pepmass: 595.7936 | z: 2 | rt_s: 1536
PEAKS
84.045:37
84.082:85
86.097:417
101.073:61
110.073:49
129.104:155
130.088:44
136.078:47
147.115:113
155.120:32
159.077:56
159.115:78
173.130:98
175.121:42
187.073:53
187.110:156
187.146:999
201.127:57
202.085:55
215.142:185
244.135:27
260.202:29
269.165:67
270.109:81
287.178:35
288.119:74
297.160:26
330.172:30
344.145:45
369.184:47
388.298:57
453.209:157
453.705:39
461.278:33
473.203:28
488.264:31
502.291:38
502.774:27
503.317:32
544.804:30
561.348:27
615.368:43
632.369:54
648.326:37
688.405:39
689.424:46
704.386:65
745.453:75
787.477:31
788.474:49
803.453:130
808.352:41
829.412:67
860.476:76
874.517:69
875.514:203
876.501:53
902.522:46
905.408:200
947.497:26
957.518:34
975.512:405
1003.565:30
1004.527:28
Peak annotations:
| m/z | ion |
|---|---|
| 175.121 | y1 +R |
| 648.326 | y5 |
| 808.352 | y6 +C[+57.0215] |
| 905.408 | y7 +P |
| 453.209 | y7(2+) |
| 187.110 | b2 +SV |
| 159.115 | a2 |
| 84.045 | immonium E-H2O |
| 86.097 | immonium L/I |
Top candidate: SVVPC[+57.0215]ELAC[+57.0215]R
Match confidence: likely
Observed mass: 1189.573 Da

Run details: Source species: Homo sapiens. The sample: strain: HK-2; material: cells. enzyme=trypsin. Precursors were fragmented using HCD; instrument: Q Exactive.